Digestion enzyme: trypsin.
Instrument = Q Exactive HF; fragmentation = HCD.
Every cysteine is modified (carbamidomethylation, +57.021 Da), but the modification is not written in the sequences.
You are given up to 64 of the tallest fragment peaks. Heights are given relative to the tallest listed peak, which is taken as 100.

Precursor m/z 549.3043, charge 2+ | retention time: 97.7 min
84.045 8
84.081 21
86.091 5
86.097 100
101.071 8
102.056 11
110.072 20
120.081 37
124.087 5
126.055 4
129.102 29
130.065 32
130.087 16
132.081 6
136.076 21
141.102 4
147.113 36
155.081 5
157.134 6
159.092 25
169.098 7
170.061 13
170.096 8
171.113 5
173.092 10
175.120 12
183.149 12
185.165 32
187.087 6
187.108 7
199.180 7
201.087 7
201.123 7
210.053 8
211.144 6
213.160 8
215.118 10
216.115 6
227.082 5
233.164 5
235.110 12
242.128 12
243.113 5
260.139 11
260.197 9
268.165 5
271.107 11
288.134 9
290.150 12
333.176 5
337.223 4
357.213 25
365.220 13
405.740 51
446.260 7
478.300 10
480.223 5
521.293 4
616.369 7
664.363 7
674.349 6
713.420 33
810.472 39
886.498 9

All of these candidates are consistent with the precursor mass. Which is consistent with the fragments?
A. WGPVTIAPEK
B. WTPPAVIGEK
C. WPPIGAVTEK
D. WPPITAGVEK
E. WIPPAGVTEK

Answer: B, WTPPAVIGEK.

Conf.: 0.99
Ion assignments:
86.10	imm(L/I)
405.74	y8^2
810.47	y8
147.11	y1
713.42	y7
185.17	internal-VI-28
129.10	y1-18
159.09	imm(W)
357.21	y7^2
84.08	imm(K-17)
130.09	y1-17
365.22	internal-PPAV
260.14	a2
102.06	imm(E)
478.30	internal-PPAVI
288.13	b2
213.16	internal-VI
84.05	imm(E-18)
446.26	y4
616.37	y6
169.10	internal-PA
333.18	y3
171.11	internal-AV
268.17	internal-PAV
141.10	internal-PA-28